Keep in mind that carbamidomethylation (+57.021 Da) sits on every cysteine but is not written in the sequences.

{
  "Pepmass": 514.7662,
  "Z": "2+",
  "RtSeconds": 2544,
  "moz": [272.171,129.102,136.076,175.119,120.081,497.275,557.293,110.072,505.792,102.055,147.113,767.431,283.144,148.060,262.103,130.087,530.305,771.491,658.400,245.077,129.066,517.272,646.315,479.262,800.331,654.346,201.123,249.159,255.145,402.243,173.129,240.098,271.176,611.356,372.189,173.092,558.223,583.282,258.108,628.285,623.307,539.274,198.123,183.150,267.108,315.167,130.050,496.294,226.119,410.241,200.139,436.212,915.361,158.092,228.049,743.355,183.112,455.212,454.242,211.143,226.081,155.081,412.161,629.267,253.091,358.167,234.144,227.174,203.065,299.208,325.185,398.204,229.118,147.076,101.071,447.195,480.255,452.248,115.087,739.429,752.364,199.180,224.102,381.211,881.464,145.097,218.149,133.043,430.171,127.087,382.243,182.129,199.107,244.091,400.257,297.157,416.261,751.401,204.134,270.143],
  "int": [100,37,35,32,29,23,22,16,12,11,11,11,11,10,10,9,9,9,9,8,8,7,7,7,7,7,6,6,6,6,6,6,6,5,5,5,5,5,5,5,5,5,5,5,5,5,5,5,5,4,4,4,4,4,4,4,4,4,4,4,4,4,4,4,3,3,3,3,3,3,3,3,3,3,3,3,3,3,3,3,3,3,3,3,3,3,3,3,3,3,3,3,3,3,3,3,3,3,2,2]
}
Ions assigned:
  557.293 b5
  102.055 E immonium
  767.431 b7
  148.060 y1
  262.103 y2
  245.077 y2-NH3
  654.346 b6
  130.050 y1-H2O
  410.241 b4-H2O
  200.139 b2
  183.112 b2-NH3
  455.212 y4-NH3
  299.208 b3
  881.464 b8
  182.129 b2-H2O
  244.091 y2-H2O
  270.143 b5-H2O^2
Match: KAVEEPLNE
How sure: very strong, 99%
Lower-ranked matches: -
Mods: none
Mass error: -0.7 ppm
Matched intensity: 16%
Bonds covered: 6 of 8
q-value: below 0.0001
Source protein: CD47 antigen (Rh-related antigen, integrin-associated signal transducer) (Cd47, A0A2R8VI94)
Residues: 270-278
Residues whose order the peaks leave open: K1-A2
Probably mixed in: HEYQANGPEDLNR, charge 3, m/z 514.90; its peaks: y1 175.119, b2 267.108, y3 402.243, b3 430.171, y4 517.272, b5 629.267, y5 646.315, b7 800.331

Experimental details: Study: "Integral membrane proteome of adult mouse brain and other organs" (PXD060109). Derived from Mus musculus. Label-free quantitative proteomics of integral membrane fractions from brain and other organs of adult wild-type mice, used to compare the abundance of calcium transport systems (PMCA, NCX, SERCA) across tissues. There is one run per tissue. Conditions of this sample: genotype: wild type; material: forebrain; extract: integral membrane fraction (carbonate-extracted); time: adult. The digest was prepared with trypsin.